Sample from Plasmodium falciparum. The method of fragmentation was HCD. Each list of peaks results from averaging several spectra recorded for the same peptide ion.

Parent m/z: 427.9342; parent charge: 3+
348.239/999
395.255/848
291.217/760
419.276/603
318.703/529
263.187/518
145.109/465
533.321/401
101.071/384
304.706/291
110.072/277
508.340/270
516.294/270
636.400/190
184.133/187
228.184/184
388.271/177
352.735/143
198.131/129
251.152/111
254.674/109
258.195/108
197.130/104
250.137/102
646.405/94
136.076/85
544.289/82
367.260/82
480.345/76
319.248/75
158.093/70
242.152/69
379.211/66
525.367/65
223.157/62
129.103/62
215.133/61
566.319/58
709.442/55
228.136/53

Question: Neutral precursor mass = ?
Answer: By the relation M = (m/z − 1.00728) × 3, M is 1280.781 Da.

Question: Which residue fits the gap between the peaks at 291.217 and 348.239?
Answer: For a gap of 57.022, the match is glycine (G), with residue mass 57.021.

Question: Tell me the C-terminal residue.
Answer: Lysine, symbol K.

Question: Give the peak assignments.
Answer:
291.217	y1+
348.239	y2+
419.276	y3+
533.321	y4+
646.405	y5+
258.195	b1+
395.255	b2+
198.131	b2++
508.340	b3+
254.674	b3++
636.400	b4+
318.703	b4++
516.294	y4-NH3+
367.260	a2+
480.345	a3+
223.157	int HL-CO
228.136	int IN
242.152	int LQ
251.152	int HL
379.211	int HLQ
101.071	Imm-Q
110.072	Imm-H
145.109	intact tag

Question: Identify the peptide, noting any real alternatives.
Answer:
  [iTRAQ4plex]-IHLQINAGK[iTRAQ4plex] (confidence 99%)

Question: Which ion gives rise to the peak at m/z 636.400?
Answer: The peak at m/z 636.400 is assigned to b4+, which represents the first 4 residues (IHLQ), charge 1+.

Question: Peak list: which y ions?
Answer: y1, y2, y3, y4 and y5.